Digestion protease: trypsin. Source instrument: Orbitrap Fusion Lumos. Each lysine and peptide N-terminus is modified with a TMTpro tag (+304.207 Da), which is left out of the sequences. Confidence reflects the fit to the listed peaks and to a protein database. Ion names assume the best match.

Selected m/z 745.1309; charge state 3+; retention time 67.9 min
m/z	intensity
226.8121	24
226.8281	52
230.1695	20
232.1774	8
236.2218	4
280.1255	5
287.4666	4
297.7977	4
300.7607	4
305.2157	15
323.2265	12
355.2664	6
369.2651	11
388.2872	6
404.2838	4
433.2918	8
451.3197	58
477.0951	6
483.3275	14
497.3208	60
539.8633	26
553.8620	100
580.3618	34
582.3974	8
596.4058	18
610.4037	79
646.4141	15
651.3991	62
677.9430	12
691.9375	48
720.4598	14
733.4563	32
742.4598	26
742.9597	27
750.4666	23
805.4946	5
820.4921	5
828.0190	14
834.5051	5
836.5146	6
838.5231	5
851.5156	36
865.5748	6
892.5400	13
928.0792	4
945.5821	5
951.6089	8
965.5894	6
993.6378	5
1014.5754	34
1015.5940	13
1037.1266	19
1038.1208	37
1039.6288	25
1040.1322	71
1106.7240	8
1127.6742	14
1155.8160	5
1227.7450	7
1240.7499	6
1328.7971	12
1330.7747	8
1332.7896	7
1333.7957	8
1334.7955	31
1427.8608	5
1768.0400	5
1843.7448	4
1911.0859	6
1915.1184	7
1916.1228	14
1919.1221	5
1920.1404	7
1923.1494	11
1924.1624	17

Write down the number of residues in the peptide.
The peptide has 11 residues.

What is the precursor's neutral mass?
With 1.00728 as the proton mass, (m/z − 1.00728) × 3 = 2232.371 Da.

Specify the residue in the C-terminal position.
K = lysine.

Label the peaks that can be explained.
y1 +K at 451.3197, y2 +E at 580.3618, y3 +A at 651.3991, y4 +V at 750.4666, y5 +T at 851.5156, y6 +Y at 1014.5754, y8 +LL at 1240.7499, b1++ +K at 369.2651, b2 +Q at 865.5748, b2++ at 433.2918, b3 +Q at 993.6378, b3++ at 497.3208, b4 +L at 1106.7240, b4++ at 553.8620, b5++ +L at 610.4037, b6++ +Y at 691.9375, b7++ +T at 742.4598, b7-H2O++ at 733.4563, cleaved tag at 305.2157, b7++ M+1 at 742.9597

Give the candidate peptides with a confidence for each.
KQQLLYTVAEK
Reliability: firm, 99%